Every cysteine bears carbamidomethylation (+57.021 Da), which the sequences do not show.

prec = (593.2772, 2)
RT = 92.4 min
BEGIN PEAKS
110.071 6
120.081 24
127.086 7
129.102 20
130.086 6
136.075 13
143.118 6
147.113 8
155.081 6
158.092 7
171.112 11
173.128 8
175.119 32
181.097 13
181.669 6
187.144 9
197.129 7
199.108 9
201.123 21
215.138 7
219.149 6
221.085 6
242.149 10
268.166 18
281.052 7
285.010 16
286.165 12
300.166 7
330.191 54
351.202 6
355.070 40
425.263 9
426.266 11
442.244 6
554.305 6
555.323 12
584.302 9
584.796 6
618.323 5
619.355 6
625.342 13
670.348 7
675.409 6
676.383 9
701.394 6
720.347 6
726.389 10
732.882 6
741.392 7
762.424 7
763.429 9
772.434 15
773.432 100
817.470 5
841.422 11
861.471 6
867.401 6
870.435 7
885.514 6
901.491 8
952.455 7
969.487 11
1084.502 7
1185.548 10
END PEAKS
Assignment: TDQDTAELHR
Confidence: firm
Competing matches: -
Modifications: none; Monoisotopic mass: 1184.5422 Da; Error: -2.0 ppm; Explained intensity: 15%; Backbone bonds with an ion: 7 of 9; Taxon: Mycobacterium tuberculosis; Measured neutral mass: 1184.540 Da; Termini: one end was not made by the enzyme; Order not fixed by the main ion series: D2-Q3, L8-H9
Assigned peaks: 110.071 is immonium H, 158.092 is y1-17, 175.119 is y1, 425.263 is y3, 554.305 is y4, 625.342 is y5, 726.389 is y6, 841.422 is y7, 952.455 is y8-17, 1084.502 is y9, 1185.548 is precursor

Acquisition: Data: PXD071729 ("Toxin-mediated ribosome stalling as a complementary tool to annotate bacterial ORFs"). The sample was taken from Mycobacterium tuberculosis H37Rv. Digestion: trypsin. The data come from Orbitrap Eclipse.